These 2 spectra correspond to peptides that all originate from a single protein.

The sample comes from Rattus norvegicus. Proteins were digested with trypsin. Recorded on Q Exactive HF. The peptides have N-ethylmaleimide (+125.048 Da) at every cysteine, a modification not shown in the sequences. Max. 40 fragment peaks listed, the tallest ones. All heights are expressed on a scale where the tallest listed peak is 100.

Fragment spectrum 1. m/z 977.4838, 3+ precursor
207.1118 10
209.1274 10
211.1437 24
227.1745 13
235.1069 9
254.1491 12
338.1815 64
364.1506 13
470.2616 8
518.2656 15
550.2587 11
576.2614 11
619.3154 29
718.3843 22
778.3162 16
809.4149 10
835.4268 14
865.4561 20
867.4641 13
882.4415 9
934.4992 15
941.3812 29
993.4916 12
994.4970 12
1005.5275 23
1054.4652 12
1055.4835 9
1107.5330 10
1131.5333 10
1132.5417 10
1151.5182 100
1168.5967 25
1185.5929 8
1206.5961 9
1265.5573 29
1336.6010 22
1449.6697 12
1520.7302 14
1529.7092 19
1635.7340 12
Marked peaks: 338.1815 (y2), 550.2587 (y4), 778.3162 (y5), 941.3812 (y6), 1054.4652 (y7), 1151.5182 (y8), 576.2614 (y8++), 1265.5573 (y9), 1336.6010 (y10), 1449.6697 (y11), 1520.7302 (y12), 227.1745 (b2), 470.2616 (b4), 835.4268 (b7), 934.4992 (b8), 1005.5275 (b9), 1168.5967 (b10), 207.1118 (int. AY-CO), 211.1437 (int. PL), 235.1069 (int. AY)
Shortlist:
1. IIENLHDVAYKNALANPLYCPDYR (99%)

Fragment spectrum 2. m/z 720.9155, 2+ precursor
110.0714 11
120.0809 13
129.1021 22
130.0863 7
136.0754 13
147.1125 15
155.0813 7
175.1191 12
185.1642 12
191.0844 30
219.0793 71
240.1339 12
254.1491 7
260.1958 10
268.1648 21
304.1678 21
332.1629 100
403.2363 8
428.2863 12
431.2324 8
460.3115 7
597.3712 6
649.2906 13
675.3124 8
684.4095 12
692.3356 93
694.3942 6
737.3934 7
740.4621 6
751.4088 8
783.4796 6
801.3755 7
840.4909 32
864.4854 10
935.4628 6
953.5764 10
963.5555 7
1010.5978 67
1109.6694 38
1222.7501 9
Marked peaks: 147.1125 (y1), 260.1958 (y2), 460.3115 (y4), 597.3712 (y5), 684.4095 (y6), 783.4796 (y7), 840.4909 (y8), 953.5764 (y9), 1010.5978 (y10), 1109.6694 (y11), 1222.7501 (y12), 219.0793 (b2), 332.1629 (b3), 431.2324 (b4), 129.1021 (y1-H2O), 130.0863 (y1-NH3), 155.0813 (b2-CH4SO), 268.1648 (b3-CH4SO), 191.0844 (a2), 304.1678 (a3), 403.2363 (a4), 110.0714 (immonium H)
Shortlist:
1. M[Oxidation]ALVGLGVSHSILK (99%)

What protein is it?
Cytochrome b-c1 complex subunit 2, mitochondrial (Uqcrc2, P32551).

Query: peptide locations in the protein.
IIENLHDVAYKNALANPLYCPDYR (172-195), MALVGLGVSHSILK (217-230).

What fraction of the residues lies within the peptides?
38 of 452 residues; coverage 8%.